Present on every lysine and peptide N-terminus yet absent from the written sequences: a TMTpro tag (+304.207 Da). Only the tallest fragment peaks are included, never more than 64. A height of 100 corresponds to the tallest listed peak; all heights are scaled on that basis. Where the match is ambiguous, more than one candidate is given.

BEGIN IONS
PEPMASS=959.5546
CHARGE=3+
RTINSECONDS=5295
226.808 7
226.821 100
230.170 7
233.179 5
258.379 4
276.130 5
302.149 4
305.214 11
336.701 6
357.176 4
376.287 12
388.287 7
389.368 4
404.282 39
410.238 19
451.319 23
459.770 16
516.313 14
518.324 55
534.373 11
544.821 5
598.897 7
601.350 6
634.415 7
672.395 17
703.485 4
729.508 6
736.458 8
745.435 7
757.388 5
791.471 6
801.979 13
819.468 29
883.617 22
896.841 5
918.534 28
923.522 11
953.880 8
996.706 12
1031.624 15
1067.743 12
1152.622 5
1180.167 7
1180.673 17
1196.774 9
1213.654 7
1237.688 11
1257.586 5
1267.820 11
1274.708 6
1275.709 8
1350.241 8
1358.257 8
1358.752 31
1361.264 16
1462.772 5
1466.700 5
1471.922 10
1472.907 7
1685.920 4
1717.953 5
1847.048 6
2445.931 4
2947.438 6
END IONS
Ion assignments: 451.319 = y1, 883.617 = y2, 996.706 = y3, 1067.743 = y4, 534.373 = y4^2, 1196.774 = y5, 598.897 = y5^2, 1267.820 = y6, 634.415 = y6^2, 1471.922 = y8, 736.458 = y8^2, 801.979 = y9^2, 1717.953 = y10, 923.522 = y12^2, 1180.167 = y17^2, 404.282 = b1, 518.324 = b2, 672.395 = b4, 819.468 = b5, 918.534 = b6, 1031.624 = b7, 1274.708 = b10, 1462.772 = b12, 1213.654 = b18^2, 376.287 = a1, 791.471 = a5, 953.880 = prec-17^3, 302.149 = internal-PGF, 357.176 = internal-LGAD, 305.214 = whole tag, 1180.673 = y17^2 isotope, 1275.709 = b10 isotope
Call: VNPGFVLGADMGFAEAIKK 99%
Error: -1.1 ppm | Bonds covered: 16 of 18 | Organism: Bdellovibrio bacteriovorus | Neutral mass: 2875.642 Da

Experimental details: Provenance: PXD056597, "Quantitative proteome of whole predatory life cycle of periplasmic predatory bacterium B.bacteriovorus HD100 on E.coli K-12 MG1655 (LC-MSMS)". Sample origin: Bdellovibrio bacteriovorus HD100. Experimental condition: strain: HD100 and K-12 MG1655; material: cell pellet; genotype: wild type; medium: Ca/HEPES buffer. Digestion was done with trypsin. Mass spectrometer: Orbitrap Fusion Lumos.